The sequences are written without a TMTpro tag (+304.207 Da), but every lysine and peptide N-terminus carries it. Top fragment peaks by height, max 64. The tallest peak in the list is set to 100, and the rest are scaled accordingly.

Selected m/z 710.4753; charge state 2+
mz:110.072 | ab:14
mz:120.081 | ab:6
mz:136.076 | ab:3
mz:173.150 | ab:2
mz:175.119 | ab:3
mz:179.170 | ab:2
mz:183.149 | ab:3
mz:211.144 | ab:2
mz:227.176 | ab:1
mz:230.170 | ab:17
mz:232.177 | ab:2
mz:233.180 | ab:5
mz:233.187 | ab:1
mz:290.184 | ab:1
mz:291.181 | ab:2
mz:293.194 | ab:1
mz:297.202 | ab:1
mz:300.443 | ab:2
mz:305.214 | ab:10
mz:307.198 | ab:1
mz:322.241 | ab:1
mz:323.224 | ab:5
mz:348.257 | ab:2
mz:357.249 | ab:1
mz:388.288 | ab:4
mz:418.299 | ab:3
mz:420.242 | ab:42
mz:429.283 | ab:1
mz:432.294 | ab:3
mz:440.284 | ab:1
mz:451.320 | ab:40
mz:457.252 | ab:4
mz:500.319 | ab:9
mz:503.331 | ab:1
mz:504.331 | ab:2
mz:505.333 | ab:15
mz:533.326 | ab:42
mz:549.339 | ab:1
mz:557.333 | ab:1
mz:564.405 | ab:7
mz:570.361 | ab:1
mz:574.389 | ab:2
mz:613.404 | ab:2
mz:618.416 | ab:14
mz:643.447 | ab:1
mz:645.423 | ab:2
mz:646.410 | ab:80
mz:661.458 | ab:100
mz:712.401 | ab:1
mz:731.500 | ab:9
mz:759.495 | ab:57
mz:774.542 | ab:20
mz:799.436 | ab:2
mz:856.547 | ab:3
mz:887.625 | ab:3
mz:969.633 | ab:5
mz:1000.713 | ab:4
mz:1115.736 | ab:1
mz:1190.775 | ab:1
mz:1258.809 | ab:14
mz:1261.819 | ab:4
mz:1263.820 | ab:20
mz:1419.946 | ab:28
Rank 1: DLLLPIK [confident]
Formula: C55[13C]14H120N10[15N]4O16
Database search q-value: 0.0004
Protein: Mitochondrial amidoxime-reducing component 1 (MTARC1, Q5VT66)
Residues: 133-139
Taxon: Homo sapiens
Neutral mass: 1418.936 Da
Order taken from the database: none
Peak assignments:
183.149	int. LP-CO
211.144	int. LP
227.176	int. LL
305.214	whole tag
420.242	b1
451.320	y1
505.333	a2
533.326	b2
564.405	y2
618.416	a3
643.447	y3-H2O
646.410	b3
661.458	y3
731.500	a4
759.495	b4
774.542	y4
856.547	b5
887.625	y5
969.633	b6
1000.713	y6
1419.946	precursor

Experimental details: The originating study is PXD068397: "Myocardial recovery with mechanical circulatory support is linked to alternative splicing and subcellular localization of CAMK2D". The sample analysed here came from Homo sapiens. Protease for the digest: trypsin. The mass spectrometer used for acquisition was Q Exactive HF-X. Fragment peaks have been charge-reduced to 1+ wherever their charge could be determined.